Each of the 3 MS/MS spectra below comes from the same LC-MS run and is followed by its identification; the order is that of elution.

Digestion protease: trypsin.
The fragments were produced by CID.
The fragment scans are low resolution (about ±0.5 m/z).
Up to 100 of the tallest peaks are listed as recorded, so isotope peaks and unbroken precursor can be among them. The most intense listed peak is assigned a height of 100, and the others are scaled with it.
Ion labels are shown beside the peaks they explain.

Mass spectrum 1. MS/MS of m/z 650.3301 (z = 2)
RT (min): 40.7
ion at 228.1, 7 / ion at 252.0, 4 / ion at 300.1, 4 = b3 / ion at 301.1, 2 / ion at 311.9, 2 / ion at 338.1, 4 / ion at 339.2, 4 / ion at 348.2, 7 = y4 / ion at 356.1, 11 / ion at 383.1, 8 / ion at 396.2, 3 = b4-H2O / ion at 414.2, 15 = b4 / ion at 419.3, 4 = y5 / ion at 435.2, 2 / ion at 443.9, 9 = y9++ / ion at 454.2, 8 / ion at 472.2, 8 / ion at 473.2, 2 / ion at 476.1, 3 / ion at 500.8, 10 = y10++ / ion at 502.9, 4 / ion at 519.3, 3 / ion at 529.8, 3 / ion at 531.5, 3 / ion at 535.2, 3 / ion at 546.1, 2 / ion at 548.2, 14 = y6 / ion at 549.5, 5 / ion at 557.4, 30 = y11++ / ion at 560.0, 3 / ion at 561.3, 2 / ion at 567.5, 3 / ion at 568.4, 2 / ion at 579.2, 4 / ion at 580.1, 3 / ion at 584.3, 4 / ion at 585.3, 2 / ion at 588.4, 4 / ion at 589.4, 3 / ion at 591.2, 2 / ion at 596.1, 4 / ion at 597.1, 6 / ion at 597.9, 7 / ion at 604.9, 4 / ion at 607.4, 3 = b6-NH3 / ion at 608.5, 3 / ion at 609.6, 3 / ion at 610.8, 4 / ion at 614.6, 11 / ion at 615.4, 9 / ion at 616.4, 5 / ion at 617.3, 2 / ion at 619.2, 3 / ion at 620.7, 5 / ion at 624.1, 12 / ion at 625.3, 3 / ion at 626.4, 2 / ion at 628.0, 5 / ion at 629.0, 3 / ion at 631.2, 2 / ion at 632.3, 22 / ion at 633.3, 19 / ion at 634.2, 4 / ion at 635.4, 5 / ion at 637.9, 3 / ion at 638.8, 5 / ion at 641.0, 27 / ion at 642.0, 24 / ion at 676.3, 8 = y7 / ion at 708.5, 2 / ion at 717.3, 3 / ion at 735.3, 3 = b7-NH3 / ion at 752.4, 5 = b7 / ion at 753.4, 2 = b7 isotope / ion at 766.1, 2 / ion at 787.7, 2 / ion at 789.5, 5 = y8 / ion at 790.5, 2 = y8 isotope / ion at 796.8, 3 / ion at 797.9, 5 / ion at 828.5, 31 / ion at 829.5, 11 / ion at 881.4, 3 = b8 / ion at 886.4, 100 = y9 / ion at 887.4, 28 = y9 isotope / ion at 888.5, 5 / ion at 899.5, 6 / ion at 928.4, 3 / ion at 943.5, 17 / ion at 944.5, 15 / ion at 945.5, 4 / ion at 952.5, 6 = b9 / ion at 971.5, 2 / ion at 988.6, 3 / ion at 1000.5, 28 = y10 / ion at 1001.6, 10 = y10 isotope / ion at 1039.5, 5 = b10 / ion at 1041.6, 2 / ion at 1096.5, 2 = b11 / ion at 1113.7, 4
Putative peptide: GELNPLQEASGGK
Confidence: 0.99
Other candidates: none found
Error: -0.8 ppm; Explained intensity: 41%

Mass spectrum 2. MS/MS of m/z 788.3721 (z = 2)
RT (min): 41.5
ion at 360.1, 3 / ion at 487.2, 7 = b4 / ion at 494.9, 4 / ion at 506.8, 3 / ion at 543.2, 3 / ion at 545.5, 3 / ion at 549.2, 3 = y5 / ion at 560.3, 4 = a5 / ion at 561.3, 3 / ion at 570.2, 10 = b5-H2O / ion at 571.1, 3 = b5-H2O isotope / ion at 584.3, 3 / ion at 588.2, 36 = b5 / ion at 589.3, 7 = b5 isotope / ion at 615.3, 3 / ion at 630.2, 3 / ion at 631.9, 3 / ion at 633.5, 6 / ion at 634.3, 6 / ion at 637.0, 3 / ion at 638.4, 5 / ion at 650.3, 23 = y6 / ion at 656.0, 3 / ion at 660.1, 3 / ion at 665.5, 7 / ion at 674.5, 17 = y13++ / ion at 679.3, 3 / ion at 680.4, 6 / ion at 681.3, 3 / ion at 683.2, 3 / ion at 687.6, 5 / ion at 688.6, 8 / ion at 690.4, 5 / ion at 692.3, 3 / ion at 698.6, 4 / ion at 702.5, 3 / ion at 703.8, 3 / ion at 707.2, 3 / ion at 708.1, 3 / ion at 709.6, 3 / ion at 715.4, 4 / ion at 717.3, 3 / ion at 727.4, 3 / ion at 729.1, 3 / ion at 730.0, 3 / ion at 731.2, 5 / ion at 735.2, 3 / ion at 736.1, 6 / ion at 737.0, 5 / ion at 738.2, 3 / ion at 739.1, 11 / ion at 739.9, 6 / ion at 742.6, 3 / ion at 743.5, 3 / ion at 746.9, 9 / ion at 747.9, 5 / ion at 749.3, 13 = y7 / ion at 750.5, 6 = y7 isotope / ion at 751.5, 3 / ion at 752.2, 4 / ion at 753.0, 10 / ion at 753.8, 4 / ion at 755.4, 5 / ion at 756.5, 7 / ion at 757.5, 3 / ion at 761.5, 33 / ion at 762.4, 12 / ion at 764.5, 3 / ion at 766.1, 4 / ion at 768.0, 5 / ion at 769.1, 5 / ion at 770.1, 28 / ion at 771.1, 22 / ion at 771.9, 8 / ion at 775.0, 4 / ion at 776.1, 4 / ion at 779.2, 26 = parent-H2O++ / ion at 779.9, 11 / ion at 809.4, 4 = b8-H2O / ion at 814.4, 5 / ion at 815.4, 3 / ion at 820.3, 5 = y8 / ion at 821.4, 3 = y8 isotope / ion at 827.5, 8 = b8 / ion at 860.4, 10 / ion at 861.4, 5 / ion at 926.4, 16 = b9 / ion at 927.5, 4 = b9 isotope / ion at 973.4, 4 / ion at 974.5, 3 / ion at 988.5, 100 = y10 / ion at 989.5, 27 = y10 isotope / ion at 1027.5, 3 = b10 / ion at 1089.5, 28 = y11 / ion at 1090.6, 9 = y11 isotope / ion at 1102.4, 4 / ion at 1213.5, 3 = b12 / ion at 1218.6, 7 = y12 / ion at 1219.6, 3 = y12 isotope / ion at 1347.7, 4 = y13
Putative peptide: DIEETPAAVTDASEK
Confidence: 0.99
Other candidates: none found
Error: -1.0 ppm; Explained intensity: 49%

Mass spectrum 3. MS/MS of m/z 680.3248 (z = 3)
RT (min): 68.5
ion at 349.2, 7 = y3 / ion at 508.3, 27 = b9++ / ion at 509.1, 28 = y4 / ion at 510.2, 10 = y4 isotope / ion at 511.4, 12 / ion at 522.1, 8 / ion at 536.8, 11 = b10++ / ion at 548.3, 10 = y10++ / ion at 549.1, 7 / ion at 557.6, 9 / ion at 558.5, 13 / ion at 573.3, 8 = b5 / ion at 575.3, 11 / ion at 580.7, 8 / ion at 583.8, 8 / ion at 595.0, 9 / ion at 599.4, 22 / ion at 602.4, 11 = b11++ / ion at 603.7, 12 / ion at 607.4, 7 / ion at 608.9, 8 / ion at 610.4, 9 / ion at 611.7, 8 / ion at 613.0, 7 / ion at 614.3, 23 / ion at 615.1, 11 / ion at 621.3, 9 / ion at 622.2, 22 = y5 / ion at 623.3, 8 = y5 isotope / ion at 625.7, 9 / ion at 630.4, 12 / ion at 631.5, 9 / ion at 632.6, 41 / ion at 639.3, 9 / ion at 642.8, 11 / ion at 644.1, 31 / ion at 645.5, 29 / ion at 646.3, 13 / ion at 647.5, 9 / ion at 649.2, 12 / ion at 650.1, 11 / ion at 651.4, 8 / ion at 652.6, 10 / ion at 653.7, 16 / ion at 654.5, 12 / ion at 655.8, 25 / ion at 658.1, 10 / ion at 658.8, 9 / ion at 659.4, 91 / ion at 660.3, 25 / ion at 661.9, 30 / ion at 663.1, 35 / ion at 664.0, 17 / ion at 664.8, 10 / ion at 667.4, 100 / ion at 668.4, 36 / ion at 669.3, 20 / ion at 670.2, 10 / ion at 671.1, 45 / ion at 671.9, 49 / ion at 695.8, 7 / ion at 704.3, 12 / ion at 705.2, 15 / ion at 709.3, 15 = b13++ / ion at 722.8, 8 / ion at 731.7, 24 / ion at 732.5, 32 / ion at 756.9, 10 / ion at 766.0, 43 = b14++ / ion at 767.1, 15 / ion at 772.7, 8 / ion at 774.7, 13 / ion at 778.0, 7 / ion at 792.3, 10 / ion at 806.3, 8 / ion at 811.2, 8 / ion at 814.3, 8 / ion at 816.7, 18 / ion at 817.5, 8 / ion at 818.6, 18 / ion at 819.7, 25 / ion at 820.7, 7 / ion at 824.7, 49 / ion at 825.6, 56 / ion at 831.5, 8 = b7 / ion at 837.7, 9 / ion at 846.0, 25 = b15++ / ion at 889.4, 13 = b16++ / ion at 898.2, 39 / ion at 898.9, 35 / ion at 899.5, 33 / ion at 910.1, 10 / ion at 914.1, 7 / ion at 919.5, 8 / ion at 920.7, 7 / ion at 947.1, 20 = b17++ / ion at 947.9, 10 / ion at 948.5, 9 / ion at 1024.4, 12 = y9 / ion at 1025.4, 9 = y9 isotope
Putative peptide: RMTAIEELAGMDVLC[+57.0215]SDK
Confidence: 0.99
Other candidates: none found
Error: -0.4 ppm; Explained intensity: 16%